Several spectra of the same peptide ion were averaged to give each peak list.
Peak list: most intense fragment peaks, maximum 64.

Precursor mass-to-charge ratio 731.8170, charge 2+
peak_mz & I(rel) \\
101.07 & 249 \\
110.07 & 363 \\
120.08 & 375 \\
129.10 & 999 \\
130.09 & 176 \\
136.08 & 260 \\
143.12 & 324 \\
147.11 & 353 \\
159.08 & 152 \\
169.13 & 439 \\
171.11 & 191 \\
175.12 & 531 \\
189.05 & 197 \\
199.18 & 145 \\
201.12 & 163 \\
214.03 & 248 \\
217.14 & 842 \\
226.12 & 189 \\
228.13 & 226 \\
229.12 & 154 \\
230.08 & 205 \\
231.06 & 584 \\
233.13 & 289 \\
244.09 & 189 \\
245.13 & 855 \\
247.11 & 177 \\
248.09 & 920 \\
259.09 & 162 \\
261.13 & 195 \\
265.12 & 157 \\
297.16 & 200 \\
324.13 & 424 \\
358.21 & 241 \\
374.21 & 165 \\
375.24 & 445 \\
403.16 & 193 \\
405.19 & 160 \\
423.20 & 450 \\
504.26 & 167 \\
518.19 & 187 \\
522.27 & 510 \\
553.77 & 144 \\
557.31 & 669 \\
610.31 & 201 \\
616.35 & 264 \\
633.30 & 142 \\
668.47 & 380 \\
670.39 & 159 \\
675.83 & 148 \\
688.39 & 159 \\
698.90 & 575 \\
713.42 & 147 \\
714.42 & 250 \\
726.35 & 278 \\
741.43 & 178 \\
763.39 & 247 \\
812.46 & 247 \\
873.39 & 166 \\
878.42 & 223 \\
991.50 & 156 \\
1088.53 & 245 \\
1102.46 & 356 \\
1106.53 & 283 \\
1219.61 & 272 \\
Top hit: EGHVVGFM(+15.99)GDGIND 0.99
Formula: C61H91N17O23S | Calculated mass: 1461.6194 Da | Protein match: Magnesium-transporting ATPase, P-type 1 (mgtA, P0ABB8) | Residues: 632-645 | Organism: Escherichia coli | Residues whose order the peaks leave open: E1-H3, G6-F7, G9-G11, N13-D14
Peak annotations: immonium H = 110.07, immonium F = 120.08, a2 = 159.08, y2-H2O = 230.08, y2-NH3 = 231.06, y2 = 248.09, b3 = 324.13, b4-H2O = 405.19, b4 = 423.20, b5-H2O = 504.26, b5 = 522.27, b7 = 726.35, b8 = 873.39, b11 = 1102.46

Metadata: Sample from Escherichia coli. The fragments were produced by HCD.